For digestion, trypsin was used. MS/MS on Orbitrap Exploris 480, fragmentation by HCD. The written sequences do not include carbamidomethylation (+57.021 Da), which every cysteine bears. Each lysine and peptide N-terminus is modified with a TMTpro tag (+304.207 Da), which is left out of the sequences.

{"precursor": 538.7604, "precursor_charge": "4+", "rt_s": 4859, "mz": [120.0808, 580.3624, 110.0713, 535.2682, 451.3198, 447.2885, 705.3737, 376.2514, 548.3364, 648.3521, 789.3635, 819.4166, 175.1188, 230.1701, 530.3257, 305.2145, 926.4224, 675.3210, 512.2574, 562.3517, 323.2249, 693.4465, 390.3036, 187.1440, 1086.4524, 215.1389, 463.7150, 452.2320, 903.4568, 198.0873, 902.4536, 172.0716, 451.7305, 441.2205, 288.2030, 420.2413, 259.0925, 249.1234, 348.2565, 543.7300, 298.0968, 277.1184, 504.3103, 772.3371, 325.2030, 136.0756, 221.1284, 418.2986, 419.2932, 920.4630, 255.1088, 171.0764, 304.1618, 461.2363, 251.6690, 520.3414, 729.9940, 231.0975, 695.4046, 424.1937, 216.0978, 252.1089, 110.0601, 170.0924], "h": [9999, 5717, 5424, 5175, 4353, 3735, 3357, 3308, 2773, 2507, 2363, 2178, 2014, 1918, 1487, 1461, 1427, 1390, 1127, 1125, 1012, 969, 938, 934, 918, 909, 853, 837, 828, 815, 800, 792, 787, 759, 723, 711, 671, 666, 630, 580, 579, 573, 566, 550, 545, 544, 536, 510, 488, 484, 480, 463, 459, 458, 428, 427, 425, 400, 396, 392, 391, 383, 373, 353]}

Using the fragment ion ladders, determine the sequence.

The 4+ precursor at m/z 538.7604 corresponds to a neutral mass of 2151.012 Da.

Stepping through the y ions from the C-terminus, beginning from water plus a proton (19.018):
y1 175.1188: +156.1010 = R
y2 304.1618: +129.0430 = E
y3 441.2205: +137.0587 = H
y4 512.2574: +71.0369 = A
y5 675.3210: +163.0636 = Y
y6 789.3635: +114.0425 = N
y7 926.4224: +137.0589 = H
y8 1086.4524: +160.0300 = C(+57.02)
The whole peptide (MH+) lies 1065.57 above the last y ion, matching unidentified residues

b series (read from the N-terminus; start 1.007, a proton):
b1 376.2514: +375.2441 = A with the terminal +304.21
b2 447.2885: +71.0371 = A
b3 548.3364: +101.0479 = T
b4 695.4046: +147.0682 = F

Across the two ladders, b 695.4046 to the complement of y 1086.4524: 371.17 = unidentified residues

Putting the steps together: AATF(371.17 Da)CHNYAHER. This is not a full sequence.

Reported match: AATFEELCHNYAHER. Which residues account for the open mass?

371.17: EEL, 371.169 by calculation
Whole peptide: calculated 2151.013 Da, measured 2151.012.

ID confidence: confident, 99%
Ions assigned:
Imm-F	120.0808
Imm-H	110.0713
b2	447.2885
b1	376.2514
b3	548.3364
y6	789.3635
y1	175.1188
b3-H2O	530.3257
intact tag	305.2145
y7	926.4224
y5	675.3210
y4	512.2574
y8	1086.4524
y7++	463.7150
y3	441.2205
int(EE)	259.0925
int(TF)	249.1234
a1	348.2565
y8++	543.7300
int(CH)	298.0968
int(FE)	277.1184
y6-NH3	772.3371
Imm-Y	136.0756
int(TF-CO)	221.1284
a2	419.2932
y2	304.1618
a3	520.3414
int(EE-CO)	231.0975
b4	695.4046
y3-NH3	424.1937
int(HN)	252.1089